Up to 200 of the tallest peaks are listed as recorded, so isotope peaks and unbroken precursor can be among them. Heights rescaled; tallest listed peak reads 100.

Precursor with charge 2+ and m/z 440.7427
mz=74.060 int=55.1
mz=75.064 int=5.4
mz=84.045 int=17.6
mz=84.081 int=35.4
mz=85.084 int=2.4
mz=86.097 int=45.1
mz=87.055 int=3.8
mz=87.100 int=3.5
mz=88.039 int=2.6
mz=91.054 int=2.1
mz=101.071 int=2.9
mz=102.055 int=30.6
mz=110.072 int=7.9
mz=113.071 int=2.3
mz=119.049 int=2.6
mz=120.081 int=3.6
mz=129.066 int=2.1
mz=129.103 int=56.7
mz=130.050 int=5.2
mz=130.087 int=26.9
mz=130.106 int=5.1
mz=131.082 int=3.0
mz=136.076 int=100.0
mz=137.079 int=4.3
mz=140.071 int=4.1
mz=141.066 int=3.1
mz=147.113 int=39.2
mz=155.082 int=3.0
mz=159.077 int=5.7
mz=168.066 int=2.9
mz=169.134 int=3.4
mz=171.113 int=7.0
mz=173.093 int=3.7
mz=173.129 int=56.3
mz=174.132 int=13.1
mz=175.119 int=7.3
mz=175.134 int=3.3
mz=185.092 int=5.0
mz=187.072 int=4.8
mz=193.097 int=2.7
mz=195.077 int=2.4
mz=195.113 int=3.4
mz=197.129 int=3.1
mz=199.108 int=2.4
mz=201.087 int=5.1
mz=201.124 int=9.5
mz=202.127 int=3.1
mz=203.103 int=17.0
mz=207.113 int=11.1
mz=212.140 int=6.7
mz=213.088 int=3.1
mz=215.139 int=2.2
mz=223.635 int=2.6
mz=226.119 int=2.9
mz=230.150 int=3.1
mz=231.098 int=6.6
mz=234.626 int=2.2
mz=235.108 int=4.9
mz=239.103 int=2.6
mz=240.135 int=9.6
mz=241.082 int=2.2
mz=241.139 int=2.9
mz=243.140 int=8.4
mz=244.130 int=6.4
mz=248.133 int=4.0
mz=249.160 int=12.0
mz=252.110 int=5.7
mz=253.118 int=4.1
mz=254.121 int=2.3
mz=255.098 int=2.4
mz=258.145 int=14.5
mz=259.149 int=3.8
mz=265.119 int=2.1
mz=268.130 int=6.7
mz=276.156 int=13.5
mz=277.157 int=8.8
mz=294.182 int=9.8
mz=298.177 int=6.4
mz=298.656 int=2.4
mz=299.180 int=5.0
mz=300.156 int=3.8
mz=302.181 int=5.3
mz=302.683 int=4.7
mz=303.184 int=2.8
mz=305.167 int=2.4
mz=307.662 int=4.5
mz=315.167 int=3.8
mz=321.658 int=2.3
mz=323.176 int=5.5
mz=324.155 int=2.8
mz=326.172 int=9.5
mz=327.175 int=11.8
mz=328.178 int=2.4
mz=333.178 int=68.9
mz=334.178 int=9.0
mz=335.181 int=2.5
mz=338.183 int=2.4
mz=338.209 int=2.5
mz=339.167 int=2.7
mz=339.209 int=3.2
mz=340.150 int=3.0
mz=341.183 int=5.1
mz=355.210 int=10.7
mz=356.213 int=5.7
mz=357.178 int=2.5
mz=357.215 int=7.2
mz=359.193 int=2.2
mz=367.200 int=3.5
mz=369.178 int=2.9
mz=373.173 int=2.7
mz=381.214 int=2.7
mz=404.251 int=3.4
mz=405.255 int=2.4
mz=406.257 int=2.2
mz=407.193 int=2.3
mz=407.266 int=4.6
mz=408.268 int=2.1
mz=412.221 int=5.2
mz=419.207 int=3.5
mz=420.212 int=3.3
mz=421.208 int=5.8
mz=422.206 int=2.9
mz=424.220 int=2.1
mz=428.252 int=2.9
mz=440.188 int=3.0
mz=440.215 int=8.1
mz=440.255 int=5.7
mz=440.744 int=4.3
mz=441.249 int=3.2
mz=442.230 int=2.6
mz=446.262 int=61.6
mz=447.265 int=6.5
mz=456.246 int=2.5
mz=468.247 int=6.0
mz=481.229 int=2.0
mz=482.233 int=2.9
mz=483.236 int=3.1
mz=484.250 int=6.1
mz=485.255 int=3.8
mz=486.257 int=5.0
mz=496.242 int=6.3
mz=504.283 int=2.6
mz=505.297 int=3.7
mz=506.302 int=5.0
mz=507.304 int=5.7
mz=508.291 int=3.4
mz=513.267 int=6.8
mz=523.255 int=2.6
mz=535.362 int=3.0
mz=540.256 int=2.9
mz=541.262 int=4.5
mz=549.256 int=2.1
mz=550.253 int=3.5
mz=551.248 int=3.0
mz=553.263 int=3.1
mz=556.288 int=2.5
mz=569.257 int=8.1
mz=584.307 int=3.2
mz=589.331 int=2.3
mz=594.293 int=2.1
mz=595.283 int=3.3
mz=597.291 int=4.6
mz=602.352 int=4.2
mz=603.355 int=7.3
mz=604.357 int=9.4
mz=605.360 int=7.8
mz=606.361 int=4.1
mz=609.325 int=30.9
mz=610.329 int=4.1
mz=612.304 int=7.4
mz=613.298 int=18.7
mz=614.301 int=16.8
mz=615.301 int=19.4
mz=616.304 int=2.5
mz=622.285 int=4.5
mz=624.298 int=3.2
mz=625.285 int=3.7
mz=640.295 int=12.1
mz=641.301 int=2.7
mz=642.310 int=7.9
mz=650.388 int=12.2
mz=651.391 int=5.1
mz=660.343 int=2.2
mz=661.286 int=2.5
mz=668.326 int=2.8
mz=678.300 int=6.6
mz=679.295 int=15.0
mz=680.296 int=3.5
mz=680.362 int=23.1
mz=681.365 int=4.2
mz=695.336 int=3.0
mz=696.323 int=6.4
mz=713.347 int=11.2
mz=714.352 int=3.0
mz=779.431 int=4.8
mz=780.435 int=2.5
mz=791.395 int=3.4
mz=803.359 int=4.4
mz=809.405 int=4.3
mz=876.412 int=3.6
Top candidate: TVAN[Deamidated]YAIK
Chance of being right: 98%
Also possible: none
PTMs: deamidation on N4 | Elemental formula: C40H65N9O13 | Calculated mass: 879.4702 Da | Backbone bonds with an ion: 5 of 7 | Neutral mass: 879.471 Da | Residues whose order the peaks leave open: N4-Y5, A6-I7
Fragment ions:
y1	147.11
y5	609.33
y5(2+)	305.17
y6	680.36
y7	779.43
b2	201.12
b5	550.25
y1-18	129.10
y1-17	130.09
b4-18	369.18
a1	74.06
a2	173.13
p(2+)	440.74
immonium K-17	84.08
immonium L/I	86.10
immonium Y	136.08
a1 M+1	75.06
immonium K-17 M+1	85.08
immonium L/I M+1	87.10
y1-18 M+1	130.11
immonium Y M+1	137.08
a2 M+1	174.13
a2 M+2	175.13
b2 M+1	202.13
p(2+) M+1	441.25
y5 M+1	610.33
y6 M+1	681.37
y7 M+1	780.44

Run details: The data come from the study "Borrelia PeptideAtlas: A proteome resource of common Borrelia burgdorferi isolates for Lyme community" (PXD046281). Origin (species): Borreliella burgdorferi. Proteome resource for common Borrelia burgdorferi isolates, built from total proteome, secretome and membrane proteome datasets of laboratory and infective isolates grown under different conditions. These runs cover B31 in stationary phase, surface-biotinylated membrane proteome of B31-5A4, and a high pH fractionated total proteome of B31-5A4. Cultured spirochetes; membrane proteins enriched by surface biotinylation, total proteome fractionated by high pH reversed-phase chromatography; tryptic digests analysed by LC-MS/MS (Q Exactive and other instruments). The sample: run type: fraction series; strain: B31-5A4; extract: total proteome, high pH reversed-phase fractionation; fraction: fraction 8.